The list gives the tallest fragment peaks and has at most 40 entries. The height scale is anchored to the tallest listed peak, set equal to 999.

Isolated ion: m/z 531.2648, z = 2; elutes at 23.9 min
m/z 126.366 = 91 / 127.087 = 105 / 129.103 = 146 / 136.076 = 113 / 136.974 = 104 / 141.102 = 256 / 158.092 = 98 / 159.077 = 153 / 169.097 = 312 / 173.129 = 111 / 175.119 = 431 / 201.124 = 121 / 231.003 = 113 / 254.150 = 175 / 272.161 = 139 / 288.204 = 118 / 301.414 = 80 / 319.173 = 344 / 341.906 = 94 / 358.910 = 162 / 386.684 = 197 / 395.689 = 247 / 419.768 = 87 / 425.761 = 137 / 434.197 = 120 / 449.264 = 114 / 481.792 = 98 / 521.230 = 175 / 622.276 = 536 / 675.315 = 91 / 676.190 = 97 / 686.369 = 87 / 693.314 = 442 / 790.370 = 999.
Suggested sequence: ASLPATSDSGR
ID confidence: 99%
Alternatives: -
Elemental formula: C42H72N14O18; Calculated monoisotopic mass: 1060.5149 Da; Matched intensity: 74%; Order not fixed by the main ion series: A1-S2, S9-G10
Interpreted peaks: 175.119 (y1+), 319.173 (y3+), 434.197 (y4+), 521.230 (y5+), 622.276 (y6+), 693.314 (y7+), 790.370 (y8+), 395.689 (y8++), 159.077 (b2+), 272.161 (b3+), 158.092 (y1-NH3+), 675.315 (y7-H2O+), 386.684 (y8-H2O++), 254.150 (b3-H2O+), 141.102 (internal PA-CO), 169.097 (internal PA), 173.129 (internal SL-CO), 201.124 (internal SL)

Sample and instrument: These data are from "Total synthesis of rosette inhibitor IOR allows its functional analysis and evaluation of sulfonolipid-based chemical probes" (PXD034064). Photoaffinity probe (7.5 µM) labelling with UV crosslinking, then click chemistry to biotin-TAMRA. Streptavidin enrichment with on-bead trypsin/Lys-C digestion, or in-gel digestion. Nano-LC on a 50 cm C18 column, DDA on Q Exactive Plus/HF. The digest was prepared with trypsin.